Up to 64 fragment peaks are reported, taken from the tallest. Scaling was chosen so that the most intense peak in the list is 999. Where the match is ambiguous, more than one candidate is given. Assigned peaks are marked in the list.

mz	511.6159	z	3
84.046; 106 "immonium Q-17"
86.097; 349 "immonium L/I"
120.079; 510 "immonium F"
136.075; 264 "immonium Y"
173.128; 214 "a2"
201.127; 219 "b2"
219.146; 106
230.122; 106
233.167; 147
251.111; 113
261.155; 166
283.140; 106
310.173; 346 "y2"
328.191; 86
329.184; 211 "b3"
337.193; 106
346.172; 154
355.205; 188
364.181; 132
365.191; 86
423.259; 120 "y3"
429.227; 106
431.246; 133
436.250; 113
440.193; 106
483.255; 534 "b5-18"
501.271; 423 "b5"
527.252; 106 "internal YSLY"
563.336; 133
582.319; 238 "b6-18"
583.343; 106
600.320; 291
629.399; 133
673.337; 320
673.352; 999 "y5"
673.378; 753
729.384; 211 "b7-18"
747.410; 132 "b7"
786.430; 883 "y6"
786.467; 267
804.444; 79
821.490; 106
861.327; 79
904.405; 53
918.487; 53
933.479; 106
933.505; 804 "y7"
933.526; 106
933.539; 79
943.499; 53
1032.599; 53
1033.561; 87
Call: TVQTAVFLYSLYK
Confidence: 99%
Mods: none; Formula: C74H113N15O20; Precursor mass error: -1.8 ppm; Bond coverage: 8 of 12; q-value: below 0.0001; Protein match: Chromodomain-helicase-DNA-binding protein 4 (CHD4, Q14839); Residues: 758-770; Observed mass: 1531.826 Da; Residues the ladder does not order: T1-V2, T4-A5, Y9-S10, Y12-K13

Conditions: Taxon: Homo sapiens. Proteolysis: trypsin. These spectra were measured on TripleTOF 5600.